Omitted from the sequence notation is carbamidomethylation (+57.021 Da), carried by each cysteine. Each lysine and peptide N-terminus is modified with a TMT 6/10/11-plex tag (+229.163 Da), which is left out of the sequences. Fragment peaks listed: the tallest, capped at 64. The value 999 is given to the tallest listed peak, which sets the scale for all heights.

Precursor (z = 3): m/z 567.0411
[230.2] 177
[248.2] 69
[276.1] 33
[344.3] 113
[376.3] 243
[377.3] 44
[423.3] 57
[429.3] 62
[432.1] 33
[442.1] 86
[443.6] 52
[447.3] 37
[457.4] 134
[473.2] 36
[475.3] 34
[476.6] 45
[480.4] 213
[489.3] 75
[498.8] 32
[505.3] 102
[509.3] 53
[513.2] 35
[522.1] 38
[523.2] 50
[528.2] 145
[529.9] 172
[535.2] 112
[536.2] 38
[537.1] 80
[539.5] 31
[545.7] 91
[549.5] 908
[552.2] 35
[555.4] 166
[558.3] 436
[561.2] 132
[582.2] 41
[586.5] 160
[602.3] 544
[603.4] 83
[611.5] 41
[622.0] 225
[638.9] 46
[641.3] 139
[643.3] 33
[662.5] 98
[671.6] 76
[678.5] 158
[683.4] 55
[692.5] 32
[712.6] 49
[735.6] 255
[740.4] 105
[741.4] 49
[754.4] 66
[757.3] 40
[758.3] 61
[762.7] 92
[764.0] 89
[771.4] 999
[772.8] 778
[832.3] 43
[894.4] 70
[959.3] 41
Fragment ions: 376.3 [y1], 505.3 [y2], 602.3 [y3], 480.4 [y4^2+], 529.9 [y5^2+], 586.5 [y6^2+], 622.0 [y7^2+], 678.5 [y8^2+], 457.4 [b2], 528.2 [b3], 641.3 [b4], 740.4 [b5], 549.5 [b6^2+], 662.5 [b8^2+], 429.3 [a2], 561.2 [precursor-18^3+], 377.3 [y1 isotope], 603.4 [y3 isotope], 741.4 [b5 isotope]
Peptide call: NLALVKPEK
Probability correct: 99%
Modifications: only the fixed ones | Chemical formula: C70[13C]12H142N15[15N]3O19 | Calculated monoisotopic mass: 1698.1012 Da | Bonds covered: 8 of 8 | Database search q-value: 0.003 | Measured neutral mass: 1698.101 Da | Peptide ends: one end was not made by the enzyme

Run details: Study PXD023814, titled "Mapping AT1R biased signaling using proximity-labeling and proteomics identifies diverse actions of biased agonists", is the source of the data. The sample originates from Homo sapiens. For digestion, trypsin was used. Method used for fragmentation: CID. MS2 resolution: low (0.5 m/z tolerance).